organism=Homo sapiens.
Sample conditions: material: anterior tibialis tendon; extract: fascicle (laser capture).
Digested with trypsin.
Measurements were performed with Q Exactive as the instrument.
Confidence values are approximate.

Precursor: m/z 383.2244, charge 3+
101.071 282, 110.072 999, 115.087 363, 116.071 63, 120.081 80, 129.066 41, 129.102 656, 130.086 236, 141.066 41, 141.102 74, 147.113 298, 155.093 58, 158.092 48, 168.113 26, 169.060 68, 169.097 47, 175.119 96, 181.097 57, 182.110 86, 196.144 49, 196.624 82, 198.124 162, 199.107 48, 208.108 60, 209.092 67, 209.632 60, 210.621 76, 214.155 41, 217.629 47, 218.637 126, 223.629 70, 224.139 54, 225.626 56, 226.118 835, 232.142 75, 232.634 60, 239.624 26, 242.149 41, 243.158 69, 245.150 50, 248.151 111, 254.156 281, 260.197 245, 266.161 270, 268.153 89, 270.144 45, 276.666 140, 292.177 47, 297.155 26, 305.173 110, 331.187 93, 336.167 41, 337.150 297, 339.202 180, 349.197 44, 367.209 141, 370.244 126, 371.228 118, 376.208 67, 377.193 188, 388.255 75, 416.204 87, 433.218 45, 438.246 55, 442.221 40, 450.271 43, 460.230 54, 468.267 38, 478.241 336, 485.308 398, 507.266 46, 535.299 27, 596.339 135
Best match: HKTPAQPQLK (confidence 0.99)
Modifications: none
Monoisotopic mass: 1146.6509 Da
Mass error: +0.4 ppm
Intensity explained: 48%
Backbone bonds with an ion: 8 of 9
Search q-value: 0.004
Species: Homo sapiens
Neutral mass: 1146.651 Da
Fragment assignments:
| m/z | ion |
|---|---|
| 110.072 | immonium H |
| 129.102 | y1-H2O |
| 485.308 | y4 |
| 147.113 | y1 |
| 101.071 | immonium Q |
| 266.161 | b2 |
| 260.197 | y2 |
| 130.086 | y1-NH3 |
| 339.202 | internal PQL |
| 367.209 | b3 |
| 596.339 | y5-NH3 |
| 370.244 | y3-H2O |
| 371.228 | y3-NH3 |
| 248.151 | b2-H2O |
| 268.153 | b5^2 |
| 388.255 | y3 |
| 223.629 | b4-H2O^2 |
| 243.158 | y4^2 |
| 232.634 | b4^2 |
| 270.144 | internal TPA |
| 349.197 | b3-H2O |
| 535.299 | b5 |
| 297.155 | internal PAQ |